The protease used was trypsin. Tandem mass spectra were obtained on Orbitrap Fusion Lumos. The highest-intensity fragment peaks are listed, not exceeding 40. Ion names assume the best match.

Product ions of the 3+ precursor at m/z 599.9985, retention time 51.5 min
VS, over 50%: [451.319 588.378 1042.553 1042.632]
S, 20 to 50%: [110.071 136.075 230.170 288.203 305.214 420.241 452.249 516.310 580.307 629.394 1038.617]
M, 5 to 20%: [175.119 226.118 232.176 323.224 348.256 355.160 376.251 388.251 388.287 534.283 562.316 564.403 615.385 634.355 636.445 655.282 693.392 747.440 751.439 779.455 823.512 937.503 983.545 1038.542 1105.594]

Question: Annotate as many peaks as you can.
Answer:
451.319 → y1 +K[TMTpro]
588.378 → y2 +H
751.439 → y3 +Y
937.503 → y5 +GE
1105.594 → y7 +PA
452.249 → b1 +[TMTpro]-M[Oxidation]
580.307 → b2 +Q
693.392 → b3 +L
516.310 → b2-CH4SO
629.394 → b3-CH4SO
983.545 → b7-CH4SO
226.118 → PAG internal
355.160 → PAGE internal
655.282 → PAGEYH internal
110.071 → imm. H
136.075 → imm. Y
305.214 → whole tag

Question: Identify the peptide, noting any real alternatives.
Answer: [TMTpro]-M[Oxidation]QLPAGEYHK[TMTpro]
Confidence in the match: almost certain

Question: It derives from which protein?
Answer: Vitamin K-dependent gamma-carboxylase (Ggcx, Q9QYC7), residues 579 to 588.